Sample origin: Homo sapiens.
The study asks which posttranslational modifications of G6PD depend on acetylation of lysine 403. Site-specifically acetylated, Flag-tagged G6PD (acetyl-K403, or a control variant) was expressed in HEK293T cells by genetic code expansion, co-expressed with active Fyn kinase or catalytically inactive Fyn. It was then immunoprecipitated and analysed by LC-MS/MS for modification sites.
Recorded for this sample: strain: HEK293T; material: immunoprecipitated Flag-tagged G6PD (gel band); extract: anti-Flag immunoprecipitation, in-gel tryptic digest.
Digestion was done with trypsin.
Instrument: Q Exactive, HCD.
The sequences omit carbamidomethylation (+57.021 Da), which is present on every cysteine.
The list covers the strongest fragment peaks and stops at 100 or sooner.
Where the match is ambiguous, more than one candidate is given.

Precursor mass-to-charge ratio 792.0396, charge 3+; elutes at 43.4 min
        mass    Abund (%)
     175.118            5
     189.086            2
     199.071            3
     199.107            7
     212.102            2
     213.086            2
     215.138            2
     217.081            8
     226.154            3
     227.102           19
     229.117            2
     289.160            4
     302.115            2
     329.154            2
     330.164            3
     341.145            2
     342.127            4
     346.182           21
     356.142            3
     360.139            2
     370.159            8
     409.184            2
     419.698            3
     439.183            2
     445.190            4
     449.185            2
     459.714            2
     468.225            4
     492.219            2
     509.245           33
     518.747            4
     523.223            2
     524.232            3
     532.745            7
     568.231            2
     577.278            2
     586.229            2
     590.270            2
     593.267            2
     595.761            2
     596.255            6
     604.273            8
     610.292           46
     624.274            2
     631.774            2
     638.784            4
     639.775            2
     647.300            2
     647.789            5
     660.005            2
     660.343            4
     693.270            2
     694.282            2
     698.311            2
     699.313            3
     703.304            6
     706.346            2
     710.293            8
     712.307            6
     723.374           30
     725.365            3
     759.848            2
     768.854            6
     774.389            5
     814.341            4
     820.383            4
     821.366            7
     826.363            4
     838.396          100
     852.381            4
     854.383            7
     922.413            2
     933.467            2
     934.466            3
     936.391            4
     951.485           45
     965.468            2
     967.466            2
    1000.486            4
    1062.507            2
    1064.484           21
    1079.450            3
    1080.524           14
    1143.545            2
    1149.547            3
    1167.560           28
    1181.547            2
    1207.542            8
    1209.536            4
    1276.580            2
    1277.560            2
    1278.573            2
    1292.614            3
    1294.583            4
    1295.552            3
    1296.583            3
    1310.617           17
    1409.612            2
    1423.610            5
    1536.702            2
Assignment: KPGM(ox)FFNPEE(me)SELDLTYGNR
Confidence: 60%
Next best: KP(ox)GMFFNPEE(me)SELDLTYGNR (prob. 30%)
Positional isomers that this scan does not fully resolve.
Protein: Glucose-6-phosphate 1-dehydrogenase (G6PD, P11413)
Taxon: Homo sapiens
Peak identities under the best match:
* 175.12 = y1
* 289.16 = y2
* 346.18 = y3
* 509.25 = y4
* 610.29 = y5
* 723.37 = y6
* 951.49 = y8
* 1080.52 = y9
* 1167.56 = y10
* 1310.62 = y11
* 226.15 = b2
* 577.28 = b5
* 838.40 = b7
* 419.70 = b7²⁺
* 468.23 = b8²⁺
* 1064.48 = b9
* 532.75 = b9²⁺
* 1207.54 = b10
* 604.27 = b10²⁺
* 1294.58 = b11
* 647.79 = b11²⁺
* 1423.61 = b12
* 712.31 = b12²⁺
* 1536.70 = b13
* 768.85 = b13²⁺
* 826.36 = b14²⁺
* 329.15 = y3-NH3
* 492.22 = y4-NH3
* 593.27 = y5-NH3
* 933.47 = y8-H2O
* 934.47 = y8-NH3
* 1149.55 = y10-H2O
* 1292.61 = y11-H2O
* 647.30 = y11-NH3²⁺
* 774.39 = b7-CH4SO
* 820.38 = b7-H2O
* 821.37 = b7-NH3
* 459.71 = b8-NH3²⁺
* 1000.49 = b9-CH4SO
* 524.23 = b9-NH3²⁺
* 1143.55 = b10-CH4SO
* 595.76 = b10-NH3²⁺
* 638.78 = b11-H2O²⁺
* 703.30 = b12-H2O²⁺
* 759.85 = b13-H2O²⁺
* 189.09 = int(SE-CO)
* 199.07 = int(SE-H2O)
* 199.11 = int(PE-CO)
* 212.10 = int(NP)
* 215.14 = int(LT)
* 217.08 = int(SE)
* 227.10 = int(PE)
* 229.12 = int(LD)
* 302.12 = int(PGM(ox))
* 330.16 = int(SEL)
* 341.15 = int(NPE)
* 342.13 = int(EE(me)S-H2O)
* 360.14 = int(EE(me)S)
* 370.16 = int(PEE(me))
* 409.18 = int(FFN)
* 445.19 = int(SELD)
* 449.19 = int(PGM(ox)F)
* 586.23 = int(PEE(me)SE)
* 596.26 = int(PGM(ox)FF)
* 699.31 = int(PEE(me)SEL)
* 710.29 = int(PGM(ox)FFN)